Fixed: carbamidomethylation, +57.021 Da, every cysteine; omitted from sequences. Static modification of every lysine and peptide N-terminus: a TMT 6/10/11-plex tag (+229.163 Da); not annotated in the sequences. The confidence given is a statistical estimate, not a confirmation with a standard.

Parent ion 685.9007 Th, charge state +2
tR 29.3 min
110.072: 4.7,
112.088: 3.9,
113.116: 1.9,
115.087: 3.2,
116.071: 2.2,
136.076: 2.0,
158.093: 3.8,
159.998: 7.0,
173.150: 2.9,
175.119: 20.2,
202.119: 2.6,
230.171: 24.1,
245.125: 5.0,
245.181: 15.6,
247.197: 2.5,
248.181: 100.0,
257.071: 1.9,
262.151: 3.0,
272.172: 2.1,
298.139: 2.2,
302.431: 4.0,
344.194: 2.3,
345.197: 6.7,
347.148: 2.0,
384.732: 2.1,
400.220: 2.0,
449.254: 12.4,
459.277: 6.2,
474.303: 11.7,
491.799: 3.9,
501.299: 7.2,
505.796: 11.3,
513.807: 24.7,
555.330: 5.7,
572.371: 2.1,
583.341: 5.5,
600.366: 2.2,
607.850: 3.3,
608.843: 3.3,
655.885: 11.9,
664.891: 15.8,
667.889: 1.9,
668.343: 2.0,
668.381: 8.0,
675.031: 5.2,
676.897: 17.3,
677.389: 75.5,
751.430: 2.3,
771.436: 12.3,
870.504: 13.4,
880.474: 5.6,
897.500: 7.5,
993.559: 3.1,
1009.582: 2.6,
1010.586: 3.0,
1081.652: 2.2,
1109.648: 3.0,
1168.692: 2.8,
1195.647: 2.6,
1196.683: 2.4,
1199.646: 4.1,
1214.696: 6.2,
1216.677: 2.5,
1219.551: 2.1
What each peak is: 112.09 (imm. R-17), 158.09 (y1-17), 175.12 (y1), 230.17 (cleaved tag), 245.13 (y2-17), 262.15 (y2), 298.14 (internal PAE), 344.19 (y3-17), 345.20 (b1), 384.73 (b5^2), 449.25 (b6^2), 474.30 (y4), 501.30 (b2), 505.80 (b7^2), 513.81 (y9^2), 555.33 (b8^2), 572.37 (a3), 583.34 (b3-17), 600.37 (b3), 676.90 (prec-18^2), 677.39 (prec-17^2), 751.43 (b5-17), 771.44 (y7), 870.50 (y8), 880.47 (b6-17), 897.50 (b6), 993.56 (b7-17), 1009.58 (y9-17), 1010.59 (b7), 1081.65 (a8), 1109.65 (b8), 1168.69 (a9), 1196.68 (b9)
First choice: DRVPAELVSR
Reliability: confident, 99%
PTMs: only the fixed ones
Backbone bonds with an ion: 8 of 9
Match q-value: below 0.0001
Source protein: Cytochrome b6-f complex subunit PetP (Synpcc7942_2086, Q31LF3)
Species: Synechococcus elongatus
Neutral mass: 1369.787 Da
Order taken from the database: P4-A5

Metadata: The material is from Synechococcus elongatus PCC 7942 = FACHB-805. Sample conditions: strain: PCC 7942; method: TMT labelling, nanoLC-MS/MS Q Exactive HF-X, HCD DDA; mixed conditions: uninduced, 2 h induced, 4 h induced degron system (3 replicates each). Peptides were generated by digestion with trypsin.